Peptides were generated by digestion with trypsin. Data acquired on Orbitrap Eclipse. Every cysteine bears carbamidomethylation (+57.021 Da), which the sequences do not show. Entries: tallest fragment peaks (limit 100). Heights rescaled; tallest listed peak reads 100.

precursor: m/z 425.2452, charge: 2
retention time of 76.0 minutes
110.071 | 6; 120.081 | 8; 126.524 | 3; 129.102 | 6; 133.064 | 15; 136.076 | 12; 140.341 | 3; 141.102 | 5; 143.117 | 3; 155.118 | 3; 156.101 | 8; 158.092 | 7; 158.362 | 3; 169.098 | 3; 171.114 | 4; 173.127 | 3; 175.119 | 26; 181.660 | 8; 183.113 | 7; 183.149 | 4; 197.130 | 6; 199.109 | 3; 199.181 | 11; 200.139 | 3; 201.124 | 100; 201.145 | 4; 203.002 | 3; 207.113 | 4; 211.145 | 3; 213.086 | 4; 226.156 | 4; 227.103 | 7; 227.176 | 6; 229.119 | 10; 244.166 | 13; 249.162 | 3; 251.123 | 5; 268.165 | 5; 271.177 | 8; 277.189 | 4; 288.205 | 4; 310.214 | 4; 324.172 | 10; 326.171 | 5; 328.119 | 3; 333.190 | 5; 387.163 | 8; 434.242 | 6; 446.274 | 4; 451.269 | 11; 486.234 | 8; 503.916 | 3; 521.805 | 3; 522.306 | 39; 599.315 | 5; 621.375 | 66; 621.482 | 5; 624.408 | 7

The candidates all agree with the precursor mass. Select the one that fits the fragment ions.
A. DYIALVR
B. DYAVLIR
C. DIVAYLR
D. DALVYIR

It is C, DIVAYLR. Tally of matched b and y ions: 1 for A, 2 for B, 6 for C and 3 for D.

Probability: 99%
Fragment assignments: 201.124 a2, 621.375 y5, 522.306 y4, 175.119 y1, 136.076 immonium Y, 451.269 y3, 229.119 b2, 271.177 y2-NH3, 158.092 y1-NH3, 434.242 y3-NH3, 171.114 int VA, 288.205 y2, 143.117 int VA-CO